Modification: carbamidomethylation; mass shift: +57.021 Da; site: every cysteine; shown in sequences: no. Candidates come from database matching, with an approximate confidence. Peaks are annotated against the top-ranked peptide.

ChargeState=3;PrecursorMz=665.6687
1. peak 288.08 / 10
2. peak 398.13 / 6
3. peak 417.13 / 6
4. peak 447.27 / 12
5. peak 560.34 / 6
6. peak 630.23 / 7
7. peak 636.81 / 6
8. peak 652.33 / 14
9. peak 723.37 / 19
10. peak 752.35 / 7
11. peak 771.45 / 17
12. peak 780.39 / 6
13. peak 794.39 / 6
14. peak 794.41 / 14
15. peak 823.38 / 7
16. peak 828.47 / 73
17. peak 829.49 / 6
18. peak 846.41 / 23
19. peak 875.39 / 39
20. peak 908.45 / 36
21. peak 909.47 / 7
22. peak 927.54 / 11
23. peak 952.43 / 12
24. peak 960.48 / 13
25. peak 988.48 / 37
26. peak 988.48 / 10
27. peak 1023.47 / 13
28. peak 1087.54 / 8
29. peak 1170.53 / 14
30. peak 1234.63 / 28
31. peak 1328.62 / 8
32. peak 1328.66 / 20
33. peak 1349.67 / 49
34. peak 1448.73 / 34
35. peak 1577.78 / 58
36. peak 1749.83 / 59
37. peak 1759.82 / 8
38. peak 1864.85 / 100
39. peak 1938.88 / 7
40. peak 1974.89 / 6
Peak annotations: 652.33 (y5), 723.37 (y6), 794.41 (y7), 908.45 (y8), 875.39 (b8), 988.48 (b9), 1087.54 (b10), 636.81 (b12(2+)), 960.48 (a9)
Proposed sequence: YLTHSSEGIVNAAYLNDK (probable)
Mods: none | Theoretical neutral mass: 1993.9745 Da | Cleavages seen: 6 of 17 | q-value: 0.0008 | Observed mass: 1993.984 Da | Stretches of unproven order: Y1-G8, Y14-K18
Probably co-isolated: ASFAEAEEFAEK [z=2] - 752.35 (y6), 823.38 (y7), 952.43 (y8), 1023.47 (y9), 1170.53 (y10)

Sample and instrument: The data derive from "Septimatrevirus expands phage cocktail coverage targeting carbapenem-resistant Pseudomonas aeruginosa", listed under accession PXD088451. The protease here was trypsin. Recorded on timsTOF HT.